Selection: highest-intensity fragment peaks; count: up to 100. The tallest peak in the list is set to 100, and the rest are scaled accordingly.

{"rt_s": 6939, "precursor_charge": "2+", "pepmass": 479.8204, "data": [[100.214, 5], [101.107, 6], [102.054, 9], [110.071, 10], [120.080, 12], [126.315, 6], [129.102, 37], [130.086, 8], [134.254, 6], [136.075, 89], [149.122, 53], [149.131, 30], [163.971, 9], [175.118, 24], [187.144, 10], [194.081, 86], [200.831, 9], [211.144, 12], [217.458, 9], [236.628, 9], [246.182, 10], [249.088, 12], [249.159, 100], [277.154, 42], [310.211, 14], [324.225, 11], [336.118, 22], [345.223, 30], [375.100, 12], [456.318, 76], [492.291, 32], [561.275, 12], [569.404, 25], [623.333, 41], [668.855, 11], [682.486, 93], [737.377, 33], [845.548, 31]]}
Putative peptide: LYILPLVK
Certainty: 99%
PTMs: none | Formula: C49H83N9O10 | Calculated mass: 957.6263 Da | Precursor error: -0.0 ppm | Intensity explained: 52% | Bond coverage: 5 of 7 | Taxon: Enterocloster hominis | Observed mass: 957.626 Da | Order taken from the database: P5-L6, V7-K8
Assignments: 101.107 (Imm-K); 129.102 (y1-H2O); 130.086 (y1-NH3); 136.075 (Imm-Y); 211.144 (LP internal); 246.182 (y2); 249.159 (a2); 277.154 (b2); 310.211 (PLV internal); 456.318 (y4); 569.404 (y5); 682.486 (y6); 845.548 (y7)

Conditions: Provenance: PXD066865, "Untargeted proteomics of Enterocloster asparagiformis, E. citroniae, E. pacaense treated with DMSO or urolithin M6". Recorded for this sample: material: cell lysate; treatment: vehicle (DMSO); time: 4 h. The peptides come from proteins digested with trypsin. The experiment used Orbitrap Fusion as its mass spectrometer.